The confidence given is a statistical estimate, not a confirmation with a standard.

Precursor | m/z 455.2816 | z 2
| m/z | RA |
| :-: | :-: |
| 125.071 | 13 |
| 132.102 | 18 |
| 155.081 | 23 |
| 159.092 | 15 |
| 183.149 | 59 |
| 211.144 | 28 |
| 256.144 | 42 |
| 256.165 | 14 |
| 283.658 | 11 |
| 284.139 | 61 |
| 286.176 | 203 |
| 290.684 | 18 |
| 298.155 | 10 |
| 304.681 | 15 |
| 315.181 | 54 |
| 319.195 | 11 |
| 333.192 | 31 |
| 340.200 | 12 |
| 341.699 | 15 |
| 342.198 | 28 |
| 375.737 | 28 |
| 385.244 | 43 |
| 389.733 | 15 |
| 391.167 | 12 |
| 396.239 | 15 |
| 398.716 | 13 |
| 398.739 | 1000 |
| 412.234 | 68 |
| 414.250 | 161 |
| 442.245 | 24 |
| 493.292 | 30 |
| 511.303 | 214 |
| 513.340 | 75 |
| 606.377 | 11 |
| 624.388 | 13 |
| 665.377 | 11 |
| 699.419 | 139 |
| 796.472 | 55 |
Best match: IPWKVPGL (99%)
Mods: none | Formula: C46H72N10O9 | Calculated mass: 908.5484 Da | Mass error: +0.3 ppm | Explained intensity: 89% | Bonds covered: 6 of 7 | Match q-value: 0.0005 | Protein's organism: Homo sapiens | Observed mass: 908.549 Da | Order not fixed by the main ion series: P6-G7
Fragment assignments: y7++ (398.739), int PWKV (511.303), y3 (286.176), int WKV (414.250), y6 (699.419), y5 (513.340), int PWK (412.234), int PW (284.139), a2 (183.149), y7 (796.472), int WK (315.181), y4 (385.244), int PW-CO (256.144), b2 (211.144), int PG (155.081), y1 (132.102), W immonium (159.092), b7++ (389.733), y6-NH3++ (341.699), b5 (624.388), int PWKVPG (665.377), b5-H2O (606.377)

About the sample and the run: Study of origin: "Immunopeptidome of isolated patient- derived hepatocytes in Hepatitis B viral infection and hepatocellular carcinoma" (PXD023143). The material is from Homo sapiens. Sample details: extract: HLA-I bound peptides (immunoprecipitation). Enzyme field: none; sample not digested. The fragmentation method was HCD, and the measurements were made on Orbitrap Fusion Lumos.